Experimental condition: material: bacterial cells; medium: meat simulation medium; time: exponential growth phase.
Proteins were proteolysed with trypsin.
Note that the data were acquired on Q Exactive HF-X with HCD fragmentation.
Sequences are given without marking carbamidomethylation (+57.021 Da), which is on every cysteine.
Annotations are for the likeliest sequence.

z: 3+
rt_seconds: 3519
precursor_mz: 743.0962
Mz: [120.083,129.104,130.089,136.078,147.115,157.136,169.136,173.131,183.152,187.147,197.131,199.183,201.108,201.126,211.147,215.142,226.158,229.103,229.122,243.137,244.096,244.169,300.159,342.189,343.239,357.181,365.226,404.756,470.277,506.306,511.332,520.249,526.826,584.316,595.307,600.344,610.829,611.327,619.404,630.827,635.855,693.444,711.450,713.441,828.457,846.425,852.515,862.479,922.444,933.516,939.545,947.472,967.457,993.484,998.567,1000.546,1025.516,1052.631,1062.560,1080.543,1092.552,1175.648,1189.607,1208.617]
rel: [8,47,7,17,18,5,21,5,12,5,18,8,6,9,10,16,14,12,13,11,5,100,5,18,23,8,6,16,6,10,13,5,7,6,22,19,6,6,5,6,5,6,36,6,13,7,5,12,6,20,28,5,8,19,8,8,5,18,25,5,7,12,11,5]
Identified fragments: 129.104 y1-18 | 130.089 y1-17 | 136.078 imm(Y) | 147.115 y1 | 169.136 internal PV-28 | 173.131 a2 | 197.131 internal PV | 201.108 internal PM-28 | 201.126 b2 | 215.142 internal IE-28 | 226.158 y2-18 | 229.103 internal PM | 243.137 internal IE | 244.096 internal NE | 244.169 y2 | 342.189 internal PML | 343.239 y3 | 357.181 internal NEL | 404.756 b8(2+) | 470.277 b9(2+) | 506.306 y4 | 520.249 internal NELY | 584.316 internal PMLIE | 611.327 internal PVSVPM | 693.444 b7-18 | 711.450 b7 | 862.479 y7 | 933.516 y8 | 939.545 b9 | 1052.631 b10 | 1062.560 y9 | 1175.648 y10
Ranking:
  SLKPVSVPMLIEANELYVPK (0.99)
Elemental formula: C103H171N23O29S
Precursor error: +15.0 ppm
Intensity explained: 67%
Bonds covered: 12 of 19
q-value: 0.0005
Measured neutral mass: 2226.267 Da
Order not shown by the fragments: S1-L2, K3-V7, N14-L16